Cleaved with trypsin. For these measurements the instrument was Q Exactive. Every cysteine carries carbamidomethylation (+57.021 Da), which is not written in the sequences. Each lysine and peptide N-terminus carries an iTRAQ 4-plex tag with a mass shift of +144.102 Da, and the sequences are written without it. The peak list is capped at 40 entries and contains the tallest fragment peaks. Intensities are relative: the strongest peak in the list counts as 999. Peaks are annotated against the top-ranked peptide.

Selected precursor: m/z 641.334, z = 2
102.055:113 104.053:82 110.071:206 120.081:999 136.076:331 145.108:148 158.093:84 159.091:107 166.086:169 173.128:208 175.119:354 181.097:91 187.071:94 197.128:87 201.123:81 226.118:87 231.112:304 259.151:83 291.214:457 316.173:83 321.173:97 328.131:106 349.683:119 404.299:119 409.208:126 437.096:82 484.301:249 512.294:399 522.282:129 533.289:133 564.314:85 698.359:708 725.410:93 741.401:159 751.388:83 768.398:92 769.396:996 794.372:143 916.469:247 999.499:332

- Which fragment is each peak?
  102.055 imm(E), 120.081 imm(F), 145.108 tag ion, 166.086 y1, 173.128 internal TV-CO, 187.071 internal EG, 197.128 internal PV, 201.123 internal TV, 259.151 b1, 316.173 b2, 484.301 a4, 512.294 b4, 698.359 b6, 741.401 a7, 751.388 b7-H2O, 769.396 b7, 916.469 b8, 999.499 b9-H2O

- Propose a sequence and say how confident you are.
  NGPVEGAFTVF - 99%

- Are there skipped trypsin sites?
  There are none.